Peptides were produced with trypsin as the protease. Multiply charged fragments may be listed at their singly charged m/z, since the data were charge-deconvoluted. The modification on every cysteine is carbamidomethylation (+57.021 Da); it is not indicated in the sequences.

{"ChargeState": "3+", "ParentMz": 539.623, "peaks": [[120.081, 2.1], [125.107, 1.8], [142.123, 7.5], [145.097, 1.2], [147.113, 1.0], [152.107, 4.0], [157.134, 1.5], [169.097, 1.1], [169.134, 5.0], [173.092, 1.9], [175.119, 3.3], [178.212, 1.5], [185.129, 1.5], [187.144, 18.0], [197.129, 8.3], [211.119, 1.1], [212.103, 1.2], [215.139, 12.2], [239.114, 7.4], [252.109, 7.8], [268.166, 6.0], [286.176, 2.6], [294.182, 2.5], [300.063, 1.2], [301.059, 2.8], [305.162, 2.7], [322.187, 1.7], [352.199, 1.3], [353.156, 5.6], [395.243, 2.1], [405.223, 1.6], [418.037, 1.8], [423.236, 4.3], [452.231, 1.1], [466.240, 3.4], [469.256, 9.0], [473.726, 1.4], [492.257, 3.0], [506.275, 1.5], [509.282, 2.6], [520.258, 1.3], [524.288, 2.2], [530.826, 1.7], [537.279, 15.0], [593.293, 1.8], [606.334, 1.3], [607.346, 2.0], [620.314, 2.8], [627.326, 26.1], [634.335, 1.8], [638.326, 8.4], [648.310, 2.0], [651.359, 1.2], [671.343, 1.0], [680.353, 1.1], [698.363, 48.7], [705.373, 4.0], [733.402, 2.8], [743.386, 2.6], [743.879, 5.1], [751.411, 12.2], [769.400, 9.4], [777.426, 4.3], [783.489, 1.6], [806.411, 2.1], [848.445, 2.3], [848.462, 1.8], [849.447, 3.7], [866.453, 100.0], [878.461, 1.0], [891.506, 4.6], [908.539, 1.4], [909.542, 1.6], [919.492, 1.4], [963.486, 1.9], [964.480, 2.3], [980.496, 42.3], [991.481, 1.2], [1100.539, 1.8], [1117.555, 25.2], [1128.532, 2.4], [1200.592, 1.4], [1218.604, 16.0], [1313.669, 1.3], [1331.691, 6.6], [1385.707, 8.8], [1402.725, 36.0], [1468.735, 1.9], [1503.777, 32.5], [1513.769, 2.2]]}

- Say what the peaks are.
  866.453: y8, 698.363: y6, 980.496: y9, 1402.725: y13, 1503.777: y14, 627.326: y5, 1117.555: y10, 187.144: a2, 1218.604: y11, 215.139: b2, 751.411: b7, 769.400: y7, 469.256: y3, 1385.707: y13-NH3, 197.129: b2-H2O, 252.109: int(HN), 239.114: int(TH), 1331.691: y12, 268.166: b3-H2O, 353.156: int(THN), 743.879: y14-NH3^2, 423.236: int(ALTH), 466.240: int(LTHN), 175.119: y1, 733.402: b7-H2O, 305.162: y2-NH3, 743.386: y14-H2O^2, 286.176: b3, 848.445: y8-H2O, 120.081: F immonium, 173.092: int(TA), 1100.539: y10-NH3, 848.462: b8, 322.187: y2, 157.134: int(AL-CO), 185.129: int(AL), 1200.592: y11-H2O, 1313.669: y12-H2O, 352.199: int(LTH), 145.097: int(TA-CO), 212.103: int(NP), 211.119: int(TH-CO), 169.097: int(PA), 680.353: y6-H2O, 452.231: y3-NH3

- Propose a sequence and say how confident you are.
  LTALTHNPAASAFFR
Match probability: 0.99

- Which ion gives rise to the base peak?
  The annotation at m/z 866.453 is y8, which stands for the last 8 residues (PAASAFFR), charge 1+.

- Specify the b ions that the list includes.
  b2, b3, b7 and b8.

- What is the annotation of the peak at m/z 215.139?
  What appears at m/z 215.139 is b2, namely the first 2 residues (LT), charge 1+.